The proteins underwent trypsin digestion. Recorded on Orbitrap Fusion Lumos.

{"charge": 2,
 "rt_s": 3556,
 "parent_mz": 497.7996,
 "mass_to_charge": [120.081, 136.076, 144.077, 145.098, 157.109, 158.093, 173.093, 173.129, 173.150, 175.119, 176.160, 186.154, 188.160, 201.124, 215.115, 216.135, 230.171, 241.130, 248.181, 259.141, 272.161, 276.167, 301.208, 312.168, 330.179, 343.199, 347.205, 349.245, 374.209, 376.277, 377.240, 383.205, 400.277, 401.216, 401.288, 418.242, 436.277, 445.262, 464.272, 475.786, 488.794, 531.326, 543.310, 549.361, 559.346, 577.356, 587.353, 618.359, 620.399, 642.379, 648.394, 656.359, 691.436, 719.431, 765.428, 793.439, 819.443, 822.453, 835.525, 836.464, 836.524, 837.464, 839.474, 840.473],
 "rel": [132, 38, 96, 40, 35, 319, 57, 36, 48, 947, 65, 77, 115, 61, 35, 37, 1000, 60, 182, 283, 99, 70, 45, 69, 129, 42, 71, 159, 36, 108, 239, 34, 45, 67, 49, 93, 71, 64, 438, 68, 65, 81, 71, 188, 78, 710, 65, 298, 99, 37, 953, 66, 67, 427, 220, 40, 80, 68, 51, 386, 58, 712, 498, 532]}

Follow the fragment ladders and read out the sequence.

The precursor at m/z 497.7996 with charge 2+ has a neutral mass of 993.585 Da.

Here is the y series, read from the C-terminus and starting from water plus a proton (19.018):
y1 175.119: +156.101 = R
y2 276.167: +101.048 = T
y3 347.205: +71.038 = A
y4 418.242: +71.037 = A
y5 531.326: +113.084 = L/I
y6 618.359: +87.033 = S
Beyond the last y ion, up to the whole peptide (MH+): 376.23 = F with the terminal +229.16

b series, N-terminal end first, starting from the mass of a proton (1.007):
b1 377.240: +376.233 = F with the terminal +229.16
b2 464.272: +87.032 = S
b3 577.356: +113.084 = L/I
b4 648.394: +71.038 = A
b5 719.431: +71.037 = A
Mass difference, last b ion to MH+ minus H2O: 257.15 = a gap, perhaps R + T

Assigned peptide (+229.16)-FSLAATR, theoretical mass 993.581 Da. The mass differences alone cannot distinguish L from I.

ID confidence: very high
Explained peaks: 120.081 = Imm-F; 145.098 = internal AT-CO; 157.109 = y1-H2O; 158.093 = y1-NH3; 173.093 = internal AT; 173.129 = internal SL-CO; 175.119 = y1; 201.124 = internal SL; 230.171 = whole tag; 259.141 = y2-NH3; 272.161 = internal SLA; 276.167 = y2; 330.179 = y3-NH3; 343.199 = internal SLAA; 347.205 = y3; 349.245 = a1; 377.240 = b1; 401.216 = y4-NH3; 418.242 = y4; 436.277 = a2; 464.272 = b2; 488.794 = precursor-H2O^2+; 531.326 = y5; 549.361 = a3; 559.346 = b3-H2O; 577.356 = b3; 618.359 = y6; 620.399 = a4; 648.394 = b4; 691.436 = a5; 719.431 = b5